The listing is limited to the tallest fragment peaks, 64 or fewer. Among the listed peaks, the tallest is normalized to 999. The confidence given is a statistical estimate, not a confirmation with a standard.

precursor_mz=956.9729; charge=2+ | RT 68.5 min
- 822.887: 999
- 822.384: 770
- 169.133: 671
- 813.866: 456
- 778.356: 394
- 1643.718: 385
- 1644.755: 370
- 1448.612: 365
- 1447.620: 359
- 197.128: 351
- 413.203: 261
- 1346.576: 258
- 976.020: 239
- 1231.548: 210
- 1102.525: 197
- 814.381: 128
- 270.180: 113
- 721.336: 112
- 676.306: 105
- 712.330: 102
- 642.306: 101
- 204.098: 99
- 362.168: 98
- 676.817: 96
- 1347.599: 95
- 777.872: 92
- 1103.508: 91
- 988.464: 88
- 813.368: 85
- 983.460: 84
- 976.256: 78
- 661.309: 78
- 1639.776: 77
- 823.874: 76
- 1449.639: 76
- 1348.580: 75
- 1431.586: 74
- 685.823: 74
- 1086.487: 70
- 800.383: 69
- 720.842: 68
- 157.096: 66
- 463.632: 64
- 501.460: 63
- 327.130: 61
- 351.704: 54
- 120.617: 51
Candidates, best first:
1. VGIPVTDENGNRLGESANA [confident, 99%]
PTMs: none
Molecular formula: C78H129N25O31
Monoisotopic mass: 1911.9286 Da
Species: Homo sapiens
Residues whose order the peaks leave open: V1-G2, P4-V5, G10-R12, L13-E15, S16-A17, N18-A19
Interpreted peaks:
b2 157.096
y2 204.098
b3 270.180
y4 362.168
PVTD internal 413.203
y7 661.309
y8-NH3 800.383
y16-H2O^2 813.368
y16-NH3^2 813.866
y16^2 822.384
y16^2+i 822.887
y10 988.464
y11 1102.525
y12 1231.548
y13 1346.576
y14 1447.620
y14+i 1448.612
y16 1643.718

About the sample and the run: The sample originates from Homo sapiens. The sample: method: Q Exactive, LC-MS/MS. Fragment ions were generated by HCD.